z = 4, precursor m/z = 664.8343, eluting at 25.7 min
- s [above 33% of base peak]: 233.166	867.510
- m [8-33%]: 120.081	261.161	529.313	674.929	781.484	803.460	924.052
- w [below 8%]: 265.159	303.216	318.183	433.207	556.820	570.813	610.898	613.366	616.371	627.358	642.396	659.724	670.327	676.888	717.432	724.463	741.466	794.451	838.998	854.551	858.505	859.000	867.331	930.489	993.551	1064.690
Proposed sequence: VKDAHMFVGALPGESIEQEENISR - weak, 60%
Observed mass: 2655.308 Da
Fragment annotation:
* 120.08 = imm F
Probable co-eluting peptide: FLGDNVQRPLLVLPERK, charge 3, m/z 665.39; its peaks: b2 261.16, y2 303.22, b3 318.18, b4 433.21, y4 529.31, y5 642.40, y6 741.47, y7 854.55, y9 1064.69

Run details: Sample from Acididesulfobacillus acetoxydans. Experimental condition: strain: DSM 29876; material: cells; medium: anoxic basal medium with glycerol and yeast extract; time: mid-exponential phase; treatment: sulfate as electron acceptor (20 mM sulfate). Digestion of the proteins employed trypsin. Instrument: Orbitrap Exploris 480; fragmentation: HCD.